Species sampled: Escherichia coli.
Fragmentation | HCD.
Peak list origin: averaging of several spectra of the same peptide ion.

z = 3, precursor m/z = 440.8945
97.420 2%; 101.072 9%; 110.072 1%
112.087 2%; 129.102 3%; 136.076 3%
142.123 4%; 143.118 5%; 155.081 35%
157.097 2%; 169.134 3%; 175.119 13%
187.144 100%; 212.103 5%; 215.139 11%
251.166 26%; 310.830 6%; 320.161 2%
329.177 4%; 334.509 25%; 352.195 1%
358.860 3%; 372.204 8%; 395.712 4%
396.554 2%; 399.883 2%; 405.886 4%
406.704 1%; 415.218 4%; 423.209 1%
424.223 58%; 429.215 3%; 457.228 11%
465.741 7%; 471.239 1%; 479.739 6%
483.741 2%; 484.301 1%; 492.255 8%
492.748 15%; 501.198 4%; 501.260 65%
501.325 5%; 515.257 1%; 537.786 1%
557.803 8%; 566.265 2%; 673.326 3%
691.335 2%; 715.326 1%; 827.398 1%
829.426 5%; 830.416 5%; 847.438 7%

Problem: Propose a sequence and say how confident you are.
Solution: TIAM(cam)GSSDGLRR
Posterior probability: 0.98

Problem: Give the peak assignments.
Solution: 187.144 = a2; 424.223 = y8++; 251.166 = y4++; 175.119 = y1; 215.139 = b2; 847.438 = y8; 829.426 = y8-H2O; 501.325 = y4; 830.416 = y8-NH3; 415.218 = y8-H2O++; 395.712 = y7++; 112.087 = immonium R-NH3; 484.301 = y4-NH3; 352.195 = y6++

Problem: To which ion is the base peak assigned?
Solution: At m/z 187.144 the ion is a2, which denotes the first 2 residues (TI), charge 1+, minus CO.

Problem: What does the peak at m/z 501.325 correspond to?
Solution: m/z 501.325 represents y4, namely the last 4 residues (GLRR), charge 1+.

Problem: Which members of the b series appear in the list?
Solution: b2.

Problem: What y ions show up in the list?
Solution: y1, y4, y6, y7 and y8.